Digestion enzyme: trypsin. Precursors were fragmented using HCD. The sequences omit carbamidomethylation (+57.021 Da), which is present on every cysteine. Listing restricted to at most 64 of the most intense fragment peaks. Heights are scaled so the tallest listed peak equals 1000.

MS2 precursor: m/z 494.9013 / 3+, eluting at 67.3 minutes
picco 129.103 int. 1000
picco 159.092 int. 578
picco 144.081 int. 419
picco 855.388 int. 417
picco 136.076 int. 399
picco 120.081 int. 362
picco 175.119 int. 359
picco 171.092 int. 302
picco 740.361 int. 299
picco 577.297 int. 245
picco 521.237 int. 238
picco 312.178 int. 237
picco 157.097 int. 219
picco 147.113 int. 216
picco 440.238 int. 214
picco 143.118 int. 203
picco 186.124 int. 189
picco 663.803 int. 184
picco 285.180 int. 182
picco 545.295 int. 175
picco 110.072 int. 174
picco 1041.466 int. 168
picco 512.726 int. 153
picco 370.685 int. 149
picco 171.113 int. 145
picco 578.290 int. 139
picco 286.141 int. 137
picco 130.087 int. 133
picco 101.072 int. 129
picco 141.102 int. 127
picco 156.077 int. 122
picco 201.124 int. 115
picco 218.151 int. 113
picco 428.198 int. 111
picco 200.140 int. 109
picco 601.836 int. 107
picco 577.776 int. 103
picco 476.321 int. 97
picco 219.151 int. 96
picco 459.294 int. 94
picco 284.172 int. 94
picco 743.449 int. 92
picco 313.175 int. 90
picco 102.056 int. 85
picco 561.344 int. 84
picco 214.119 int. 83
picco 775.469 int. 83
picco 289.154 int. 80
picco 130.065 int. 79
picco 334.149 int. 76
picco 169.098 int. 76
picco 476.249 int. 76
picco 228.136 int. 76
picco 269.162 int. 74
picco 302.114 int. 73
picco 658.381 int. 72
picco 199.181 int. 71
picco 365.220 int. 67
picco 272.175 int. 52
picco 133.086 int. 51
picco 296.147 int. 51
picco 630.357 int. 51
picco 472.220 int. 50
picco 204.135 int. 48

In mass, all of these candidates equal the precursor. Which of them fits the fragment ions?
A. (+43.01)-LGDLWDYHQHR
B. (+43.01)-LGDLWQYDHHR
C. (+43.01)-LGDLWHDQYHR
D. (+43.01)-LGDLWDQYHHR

Option A, (+43.01)-LGDLWDYHQHR.

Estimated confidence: near certain, 99%
Annotated peaks:
y1 +R 175.119
y2 +H 312.178
y3 +Q 440.238
y4 +H 577.297
y4++ 289.154
y5 +Y 740.361
y5++ 370.685
y6 +D 855.388
y6++ 428.198
y7 +W 1041.466
y7++ 521.237
y8++ +L 577.776
y10++ +GD 663.803
b1 +(+43.01)-L 157.097
b2 +G 214.119
y7-NH3++ 512.726
a1 129.103
a2 186.124
internal GDL 286.141
internal WD 302.114
internal GDLW 472.220
imm Q 101.072
imm H 110.072
imm Y 136.076
imm W 159.092